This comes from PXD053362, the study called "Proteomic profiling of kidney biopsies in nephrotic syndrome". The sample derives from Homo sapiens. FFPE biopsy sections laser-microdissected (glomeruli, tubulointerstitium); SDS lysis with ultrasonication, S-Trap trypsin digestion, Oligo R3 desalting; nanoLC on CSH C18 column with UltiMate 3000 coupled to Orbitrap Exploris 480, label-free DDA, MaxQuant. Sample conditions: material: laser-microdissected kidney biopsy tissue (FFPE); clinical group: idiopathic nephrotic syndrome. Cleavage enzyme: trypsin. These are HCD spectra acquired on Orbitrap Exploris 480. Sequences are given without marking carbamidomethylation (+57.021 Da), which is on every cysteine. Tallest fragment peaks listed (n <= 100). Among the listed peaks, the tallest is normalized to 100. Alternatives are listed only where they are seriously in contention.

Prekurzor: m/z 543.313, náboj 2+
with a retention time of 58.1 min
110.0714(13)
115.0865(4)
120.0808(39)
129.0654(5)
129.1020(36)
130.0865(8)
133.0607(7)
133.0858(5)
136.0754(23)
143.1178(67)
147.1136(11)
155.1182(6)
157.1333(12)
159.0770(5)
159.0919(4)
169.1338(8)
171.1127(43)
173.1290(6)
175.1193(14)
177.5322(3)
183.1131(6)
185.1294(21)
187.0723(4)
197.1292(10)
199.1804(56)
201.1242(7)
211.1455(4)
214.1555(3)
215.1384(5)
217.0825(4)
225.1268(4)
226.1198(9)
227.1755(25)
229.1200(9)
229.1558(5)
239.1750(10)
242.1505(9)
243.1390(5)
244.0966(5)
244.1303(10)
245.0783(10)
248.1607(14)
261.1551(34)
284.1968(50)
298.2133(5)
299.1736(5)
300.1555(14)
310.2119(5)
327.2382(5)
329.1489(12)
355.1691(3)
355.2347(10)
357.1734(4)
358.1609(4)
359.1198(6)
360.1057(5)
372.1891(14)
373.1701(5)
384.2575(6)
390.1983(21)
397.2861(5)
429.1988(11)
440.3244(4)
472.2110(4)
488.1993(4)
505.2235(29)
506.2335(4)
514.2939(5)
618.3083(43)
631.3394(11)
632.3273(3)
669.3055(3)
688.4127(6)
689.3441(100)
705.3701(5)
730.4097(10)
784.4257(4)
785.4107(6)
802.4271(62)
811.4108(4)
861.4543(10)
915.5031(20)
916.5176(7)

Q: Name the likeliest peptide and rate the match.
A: GLIIALDENK
Probability correct: 99%

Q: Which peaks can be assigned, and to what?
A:
y1-H2O 129.1020
y1-NH3 130.0865
a2 143.1178
y1 147.1136
internal-IA-CO 157.1333
b2 171.1127
internal-IA 185.1294
internal-LI-CO 199.1804
internal-LD-CO 201.1242
internal-DE-CO 217.0825
internal-LI 227.1755
internal-LD 229.1200
y2-NH3 244.1303
internal-DE 245.0783
y2 261.1551
b3 284.1968
internal-IIA 298.2133
internal-ALD 300.1555
internal-LDE 358.1609
internal-DEN 359.1198
y3-H2O 372.1891
y3-NH3 373.1701
y3 390.1983
b4 397.2861
internal-ALDE 429.1988
y4-NH3 488.1993
y4 505.2235
y5 618.3083
y6 689.3441
y7-H2O 784.4257
y7-NH3 785.4107
y7 802.4271
y8 915.5031

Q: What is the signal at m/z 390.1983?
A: Identity of m/z 390.1983: y3 - the last 3 residues (ENK), charge 1+.

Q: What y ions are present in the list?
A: y1, y2, y3, y4, y5, y6, y7 and y8.